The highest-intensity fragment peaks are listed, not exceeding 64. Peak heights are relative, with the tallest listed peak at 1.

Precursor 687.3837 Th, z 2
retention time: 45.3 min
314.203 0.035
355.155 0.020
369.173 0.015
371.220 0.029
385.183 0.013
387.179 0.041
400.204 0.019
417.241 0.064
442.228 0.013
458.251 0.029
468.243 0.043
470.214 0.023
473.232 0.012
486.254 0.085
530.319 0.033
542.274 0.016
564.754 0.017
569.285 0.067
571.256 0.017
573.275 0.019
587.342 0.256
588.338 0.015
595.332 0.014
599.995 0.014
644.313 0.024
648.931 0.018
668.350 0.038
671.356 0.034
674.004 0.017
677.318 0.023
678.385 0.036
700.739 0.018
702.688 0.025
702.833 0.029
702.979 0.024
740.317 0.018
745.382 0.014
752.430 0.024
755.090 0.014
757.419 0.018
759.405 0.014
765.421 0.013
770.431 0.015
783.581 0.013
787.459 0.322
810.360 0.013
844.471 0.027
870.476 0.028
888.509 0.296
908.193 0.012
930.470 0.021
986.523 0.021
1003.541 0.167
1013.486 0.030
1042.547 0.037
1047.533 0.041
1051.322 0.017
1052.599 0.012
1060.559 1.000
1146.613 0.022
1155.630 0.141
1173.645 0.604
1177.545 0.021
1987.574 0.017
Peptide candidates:
- TVIGDTVTGLLER	confident, 99%
Mods: none
Chemical formula: C59H104N16O21
Backbone bonds with an ion: 8 of 12
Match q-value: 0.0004
Source protein: Nucleolar protein 11 (NOL11, Q9H8H0)
Species: Homo sapiens
Ions assigned:
1060.56	y10
1173.65	y11
787.46	y7
888.51	y8
587.34	y5
1003.54	y9
1155.63	y11-H2O
486.25	b5
569.29	b6-H2O
417.24	y3
468.24	b5-H2O
387.18	internal IGDT
668.35	b7-H2O
1042.55	y10-H2O
678.39	prec-H2O++
314.20	b3
671.36	y6-NH3
530.32	y4
458.25	a5
371.22	b4
870.48	y8-H2O
986.52	y9-NH3
400.20	y3-NH3
770.43	y7-NH3
588.34	y5 13C
1052.60	b11-H2O

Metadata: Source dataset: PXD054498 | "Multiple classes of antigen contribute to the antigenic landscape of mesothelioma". Sampled organism(s): Homo sapiens. There was no protease digestion in this experiment. Instrument used: Bruker Daltonics timsTOF series.